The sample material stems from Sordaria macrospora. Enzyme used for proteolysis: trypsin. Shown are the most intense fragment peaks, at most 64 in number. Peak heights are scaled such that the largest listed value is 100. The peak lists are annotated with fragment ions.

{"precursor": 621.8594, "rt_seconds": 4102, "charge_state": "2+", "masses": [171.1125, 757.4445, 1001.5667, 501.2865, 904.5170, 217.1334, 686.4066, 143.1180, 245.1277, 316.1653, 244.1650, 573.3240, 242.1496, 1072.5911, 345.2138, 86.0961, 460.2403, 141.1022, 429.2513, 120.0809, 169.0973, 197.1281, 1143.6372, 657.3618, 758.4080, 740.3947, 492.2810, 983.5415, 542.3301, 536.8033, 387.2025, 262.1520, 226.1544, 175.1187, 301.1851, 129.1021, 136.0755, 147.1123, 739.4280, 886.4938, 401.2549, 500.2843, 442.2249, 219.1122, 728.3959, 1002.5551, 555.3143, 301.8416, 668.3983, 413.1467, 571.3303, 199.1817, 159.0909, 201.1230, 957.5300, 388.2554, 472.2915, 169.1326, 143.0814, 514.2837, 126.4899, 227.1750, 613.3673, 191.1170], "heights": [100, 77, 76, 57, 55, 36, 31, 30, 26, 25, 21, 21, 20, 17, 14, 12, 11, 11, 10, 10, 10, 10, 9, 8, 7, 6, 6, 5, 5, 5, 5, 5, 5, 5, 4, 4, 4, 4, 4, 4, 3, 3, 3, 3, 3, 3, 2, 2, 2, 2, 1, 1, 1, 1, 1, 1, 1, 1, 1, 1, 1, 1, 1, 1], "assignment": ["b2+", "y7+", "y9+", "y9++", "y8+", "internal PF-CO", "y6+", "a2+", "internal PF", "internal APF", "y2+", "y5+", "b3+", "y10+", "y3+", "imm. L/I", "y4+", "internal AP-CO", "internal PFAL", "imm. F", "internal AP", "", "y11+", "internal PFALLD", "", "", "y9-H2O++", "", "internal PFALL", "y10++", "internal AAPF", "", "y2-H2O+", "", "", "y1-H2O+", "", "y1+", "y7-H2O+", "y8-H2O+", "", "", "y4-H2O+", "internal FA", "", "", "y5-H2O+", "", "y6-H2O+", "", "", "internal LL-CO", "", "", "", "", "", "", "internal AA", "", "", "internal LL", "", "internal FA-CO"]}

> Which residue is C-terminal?
K = lysine.

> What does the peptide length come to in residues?
Peptide length = 12 residues.

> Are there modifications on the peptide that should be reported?
No, there is none to report.

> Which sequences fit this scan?
VAAPFALLDTPK
Est. probability: 0.99

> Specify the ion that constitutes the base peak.
m/z 171.1125 represents b2+, namely the first 2 residues (VA), charge 1+.

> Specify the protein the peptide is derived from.
Uncharacterized protein (SMACR_02671, A0A8S9A356), residues 201 to 212.